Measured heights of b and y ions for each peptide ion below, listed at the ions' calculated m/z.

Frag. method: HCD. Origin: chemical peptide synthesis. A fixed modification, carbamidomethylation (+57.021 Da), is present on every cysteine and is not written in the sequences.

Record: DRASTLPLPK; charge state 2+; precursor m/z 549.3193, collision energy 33
147.1128   9 "y1"
244.1656   100 "y2"
272.1353   2 "b2"
322.6718   2 "b6²⁺"
357.2496   2 "y3"
371.1981   9 "b7²⁺"
454.3024   6 "y4"
491.8058   14 "y9²⁺"
531.2521   4 "b5"
644.3362   36 "b6"
741.3890   3 "b7"
854.4730   77 "b8"

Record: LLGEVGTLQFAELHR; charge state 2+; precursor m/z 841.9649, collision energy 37
175.1190   100 "y1"
227.1754   65 "b2"
284.1969   44 "b3"
312.1779   21 "y2"
413.2395   23 "b4"
425.2619   33 "y3"
554.3045   21 "y4"
586.3146   4 "y10²⁺"
625.3416   31 "y5"
772.4100   46 "y6"
900.4686   48 "y7"
1013.5527   31 "y8"
1114.6003   21 "y9"
1171.6218   96 "y10"
1270.6902   35 "y11"
1399.7328   4 "y12"
1456.7543   29 "y13"

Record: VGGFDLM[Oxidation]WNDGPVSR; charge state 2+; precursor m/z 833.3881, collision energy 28
157.0972   5 "b2"
175.1190   13 "y1"
214.1186   15 "b3"
262.1510   48 "y2"
361.1870   6 "b4"
458.2722   22 "y4"
476.2140   28 "b5"
515.2936   85 "y5"
539.2427   5 "y9²⁺"
589.2980   12 "b6"
595.7848   6 "y10²⁺"
630.3206   35 "y6"
653.2982   3 "y11²⁺"
726.8325   5 "y12²⁺"
736.3334   17 "b7"
744.3635   62 "y7"
755.3432   8 "y13²⁺"
783.8539   14 "y14²⁺"
922.4128   7 "b8"
930.4428   100 "y8"
1036.4557   3 "b9"
1077.4781   59 "y9"
1151.4827   9 "b10"
1190.5623   25 "y10"
1208.5040   2 "b11"
1305.5892   24 "y11"
1404.6252   3 "b13"
1509.6791   1 "y13"
1566.7006   1 "y14"

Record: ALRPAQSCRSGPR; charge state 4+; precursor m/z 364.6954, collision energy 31
175.1190   26 "y1"
185.1284   9 "b2"
272.1717   11 "y2"
329.1932   10 "y3"
341.2296   10 "b3"
366.6821   10 "y6²⁺"
410.1982   66 "y7²⁺"
416.2252   34 "y4"
424.5510   78 "y11³⁺"
438.2823   9 "b4"
462.2457   100 "y12³⁺"
474.2274   20 "y8²⁺"
509.3195   10 "b5"
509.7460   12 "y9²⁺"
558.2723   74 "y10²⁺"

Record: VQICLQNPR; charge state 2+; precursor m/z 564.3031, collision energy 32
175.1190   3 "y1"
228.1343   69 "b2"
272.1717   15 "y2"
341.2183   6 "b3"
386.2146   11 "y3"
394.1976   4 "y6²⁺"
450.7396   3 "y7²⁺"
501.2490   2 "b4"
514.2732   18 "y4"
627.3573   24 "y5"
787.3879   68 "y6"
900.4720   100 "y7"
1028.5305   2 "y8"

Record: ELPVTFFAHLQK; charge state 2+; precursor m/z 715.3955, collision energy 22
147.1128   2 "y1"
243.1339   4 "b2"
275.1714   1 "y2"
340.1867   1 "b3"
388.2554   2 "y3"
439.2551   1 "b4"
496.2716   1 "y8²⁺"
525.3143   2 "y4"
540.3028   1 "b5"
594.3322   100 "y10²⁺"
596.3515   2 "y5"
650.8743   2 "y11²⁺"
687.3712   1 "b6"
743.4199   4 "y6"
890.4883   3 "y7"
991.5359   5 "y8"
1187.6571   6 "y10"

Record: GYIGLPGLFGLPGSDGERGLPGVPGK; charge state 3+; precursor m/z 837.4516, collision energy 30
147.1128   6 "y1"
204.1343   9 "y2"
221.0921   17 "b2"
301.1870   100 "y3"
334.1761   13 "b3"
391.1976   67 "b4"
400.2554   2 "y4"
504.2816   17 "b5"
505.2931   4 "y10²⁺"
533.8038   3 "y11²⁺"
554.3297   20 "y6"
601.3344   2 "b6"
658.3559   2 "b7"
711.8704   27 "y15²⁺"
768.4125   4 "y16²⁺"
771.4399   2 "b8"
796.9232   12 "y17²⁺"
870.4574   15 "y18²⁺"
880.5363   1 "y9"
918.5084   1 "b9"
926.9995   3 "y19²⁺"
955.5101   6 "y20²⁺"
1004.0366   66 "y21²⁺"
1060.5786   1 "y22²⁺"
1066.6003   8 "y11"
1089.0894   5 "y23²⁺"
1181.6273   1 "y12"
1325.6808   2 "y14"
1422.7335   35 "y15"
1535.8176   1 "y16"
1592.8391   3 "y17"

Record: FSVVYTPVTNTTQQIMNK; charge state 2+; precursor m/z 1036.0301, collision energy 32
147.1128   4 "y1"
235.1077   12 "b2"
261.1557   11 "y2"
334.1761   18 "b3"
392.1962   13 "y3"
433.2445   11 "b4"
505.2803   8 "y4"
596.3079   7 "b5"
633.3389   7 "y5"
687.8559   5 "y12²⁺"
761.3975   7 "y6"
862.4451   5 "y7"
963.4928   6 "y8"
1077.5358   9 "y9"
1178.5834   19 "y10"
1277.6519   6 "y11"
1374.7046   100 "y12"
1475.7522   26 "y13"
1638.8156   22 "y14"

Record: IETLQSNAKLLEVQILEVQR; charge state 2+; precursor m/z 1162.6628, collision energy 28
175.1190   28 "y1"
243.1339   8 "b2"
344.1816   28 "b3"
402.2459   26 "y3"
457.2657   14 "b4"
531.2885   41 "y4"
585.3243   9 "b5"
644.3726   42 "y5"
757.4567   29 "y6"
826.9883   8 "y14²⁺"
857.4363   23 "b8"
870.5043   30 "y15²⁺"
885.5153   47 "y7"
934.5336   14 "y16²⁺"
984.5837   49 "y8"
991.0757   14 "y17²⁺"
1041.5995   79 "y18²⁺"
1098.6154   55 "b10"
1106.1208   11 "y19²⁺"
1113.6262   64 "y9"
1211.6995   28 "b11"
1226.7103   76 "y10"
1339.7944   100 "y11"
1467.8893   29 "y12"
1538.9265   12 "y13"
1740.0015   13 "y15"

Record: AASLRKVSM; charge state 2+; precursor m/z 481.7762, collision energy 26
143.0815   50 "b2"
150.0583   38 "y1"
237.0903   100 "y2"
363.7347   75 "b7²⁺"
407.2507   62 "b8²⁺"
410.7391   100 "y7²⁺"
446.2577   62 "y8²⁺"
464.2537   38 "y4"
620.3549   12 "y5"
627.3937   38 "b6"
726.4621   88 "b7"
820.4709   88 "y7"

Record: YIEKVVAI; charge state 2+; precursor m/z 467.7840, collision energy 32
132.1019   100 "y1"
203.1390   67 "y2"
277.1547   40 "b2"
406.1973   17 "b3"
529.3708   11 "y5"
534.2922   13 "b4"
633.3607   47 "b5"
658.4134   58 "y6"
732.4291   27 "b6"
771.4974   8 "y7"
803.4662   17 "b7"

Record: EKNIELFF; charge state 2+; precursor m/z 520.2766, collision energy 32
166.0863   100 "y1"
258.1448   4 "b2"
313.1547   34 "y2"
372.1878   7 "b3"
485.2718   4 "b4"
614.3144   16 "b5"
727.3985   22 "b6"
874.4669   9 "b7"

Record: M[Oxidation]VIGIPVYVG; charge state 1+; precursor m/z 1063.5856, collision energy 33
247.1111   27 "b2"
338.1711   15 "y3"
360.1952   100 "b3"
417.2166   56 "b4"
530.3007   21 "b5"
534.2922   46 "y5"
627.3535   2 "b6"
889.4852   2 "b8"

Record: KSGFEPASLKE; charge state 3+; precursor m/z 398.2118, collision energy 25
148.0604   8 "y1"
216.1343   3 "b2"
238.6394   5 "y4²⁺"
273.1557   3 "b3"
275.1370   6 "b5²⁺"
276.1554   34 "y2"
322.6843   100 "y6²⁺"
323.6634   6 "b6²⁺"
389.2395   11 "y3"
420.2242   60 "b4"
476.2715   60 "y4"
547.3086   34 "y5"
549.2667   99 "b5"
644.3614   41 "y6"
717.3566   3 "b7"